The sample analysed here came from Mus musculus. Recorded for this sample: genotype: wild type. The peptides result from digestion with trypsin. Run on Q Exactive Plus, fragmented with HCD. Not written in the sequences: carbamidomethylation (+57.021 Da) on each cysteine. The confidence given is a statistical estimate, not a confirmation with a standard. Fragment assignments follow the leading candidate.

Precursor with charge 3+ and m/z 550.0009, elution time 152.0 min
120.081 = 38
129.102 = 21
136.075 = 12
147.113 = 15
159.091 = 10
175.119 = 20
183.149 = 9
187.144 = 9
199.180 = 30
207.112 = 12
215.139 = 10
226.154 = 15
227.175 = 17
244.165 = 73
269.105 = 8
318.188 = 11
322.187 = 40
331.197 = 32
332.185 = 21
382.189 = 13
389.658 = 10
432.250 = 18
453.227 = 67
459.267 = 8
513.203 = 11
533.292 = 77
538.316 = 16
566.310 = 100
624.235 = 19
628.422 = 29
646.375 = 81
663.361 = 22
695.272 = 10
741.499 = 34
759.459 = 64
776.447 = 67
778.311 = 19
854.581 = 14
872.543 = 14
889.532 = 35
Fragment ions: 147.113: y_1 +K; 244.165: y_2 +P; 331.197: y_3 +S; 533.292: y_5 +TT; 646.375: y_6 +L; 759.459: y_7 +L; 872.543: y_8 +I; 322.187: b_3 +ALH; 453.227: b_4 +M; 566.310: b_5 +I; 663.361: b_6 +P; 332.185: b_6^2; 776.447: b_7 +L; 889.532: b_8 +I; 129.102: y_1-H2O; 226.154: y_2-H2O; 538.316: a_5; 187.144: internal LT-CO; 199.180: internal LI-CO; 215.139: internal LT; 227.175: internal LI; 269.105: internal HM; 382.189: internal LHM
Candidates:
* ALHMIPLILLTTSPK: 99%
Chemical formula: C77H134N18O19S
Monoisotopic mass: 1646.9793 Da
Share of listed intensity explained: 75%
Backbone bonds with an ion: 11 of 14
Observed mass: 1646.981 Da